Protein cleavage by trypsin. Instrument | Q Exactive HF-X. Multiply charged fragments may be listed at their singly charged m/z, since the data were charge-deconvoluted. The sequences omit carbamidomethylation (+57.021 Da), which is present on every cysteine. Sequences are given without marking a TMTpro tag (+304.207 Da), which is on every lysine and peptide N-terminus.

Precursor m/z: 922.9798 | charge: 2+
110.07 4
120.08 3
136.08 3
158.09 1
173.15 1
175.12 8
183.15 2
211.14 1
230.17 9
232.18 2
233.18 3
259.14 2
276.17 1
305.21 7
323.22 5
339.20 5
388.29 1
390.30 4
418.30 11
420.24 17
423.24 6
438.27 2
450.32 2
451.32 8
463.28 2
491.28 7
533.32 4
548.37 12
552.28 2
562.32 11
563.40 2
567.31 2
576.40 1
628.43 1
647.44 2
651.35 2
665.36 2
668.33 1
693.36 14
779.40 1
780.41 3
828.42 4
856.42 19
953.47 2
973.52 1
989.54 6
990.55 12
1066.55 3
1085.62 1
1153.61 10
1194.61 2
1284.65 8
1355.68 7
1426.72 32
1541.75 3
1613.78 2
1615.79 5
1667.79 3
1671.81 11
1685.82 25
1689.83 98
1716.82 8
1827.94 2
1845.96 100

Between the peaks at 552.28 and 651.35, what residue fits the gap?
The match is valine (V): gap 99.07, residue mass 99.07.

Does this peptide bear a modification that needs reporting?
No, none to report.

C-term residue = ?
The residue is arginine (R).

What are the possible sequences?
{"DAAMYPIQVEFTR": "99%"}

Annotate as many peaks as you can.
856.42: b(5), 420.24: b(1), 693.36: b(4), 562.32: b(3), 175.12: y(1), 305.21: whole tag, 491.28: b(2), 989.54: y(8), 423.24: y(3), 339.20: int PIQ, 828.42: a(5), 1066.55: b(7), 136.08: imm. Y, 120.08: imm. F, 651.35: y(5), 953.47: b(6), 552.28: y(4), 665.36: a(4), 1194.61: b(8), 438.27: int PIQV, 463.28: a(2), 259.14: y(2)-NH3, 567.31: int PIQVE, 779.40: y(6), 158.09: y(1)-NH3, 276.17: y(2)

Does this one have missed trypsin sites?
No missed cleavages.

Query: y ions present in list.
y1, y2, y3, y4, y5, y6 and y8.

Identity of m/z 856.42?
The ion b(5) gives the peak at m/z 856.42; it corresponds to the first 5 residues (DAAMY), charge 1+.